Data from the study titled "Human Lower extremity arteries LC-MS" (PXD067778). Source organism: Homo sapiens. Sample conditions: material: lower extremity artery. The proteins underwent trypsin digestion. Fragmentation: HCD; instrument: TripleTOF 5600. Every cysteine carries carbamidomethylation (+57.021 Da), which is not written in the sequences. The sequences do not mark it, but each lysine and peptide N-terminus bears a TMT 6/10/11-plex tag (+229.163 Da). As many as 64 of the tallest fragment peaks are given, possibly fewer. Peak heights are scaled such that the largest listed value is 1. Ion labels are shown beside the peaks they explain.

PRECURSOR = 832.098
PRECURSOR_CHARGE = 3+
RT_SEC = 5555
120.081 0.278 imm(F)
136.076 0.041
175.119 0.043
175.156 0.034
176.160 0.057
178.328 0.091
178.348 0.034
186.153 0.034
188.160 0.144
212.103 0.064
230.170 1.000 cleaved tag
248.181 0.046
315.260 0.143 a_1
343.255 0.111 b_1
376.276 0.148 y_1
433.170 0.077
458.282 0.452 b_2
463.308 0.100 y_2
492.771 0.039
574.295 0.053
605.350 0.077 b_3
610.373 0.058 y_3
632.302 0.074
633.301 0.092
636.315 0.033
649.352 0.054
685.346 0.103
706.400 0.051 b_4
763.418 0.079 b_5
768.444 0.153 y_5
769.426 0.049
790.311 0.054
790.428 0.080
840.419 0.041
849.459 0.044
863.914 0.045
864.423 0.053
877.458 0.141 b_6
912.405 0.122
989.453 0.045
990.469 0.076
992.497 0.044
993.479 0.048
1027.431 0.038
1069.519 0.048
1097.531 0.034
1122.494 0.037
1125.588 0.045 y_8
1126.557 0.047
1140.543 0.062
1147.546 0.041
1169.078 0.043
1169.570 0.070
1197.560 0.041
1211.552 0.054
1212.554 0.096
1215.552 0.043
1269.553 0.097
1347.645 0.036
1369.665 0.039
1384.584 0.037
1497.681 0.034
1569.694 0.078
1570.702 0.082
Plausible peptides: {"LDFTGNLIEDIEDGTFSK, carrying a sodium ion in place of a proton (+21.982 Da) at an undetermined site": 0.90}
Protein match: Mimecan (OGN, P20774)
Protein positions: 148-165
Organism: Homo sapiens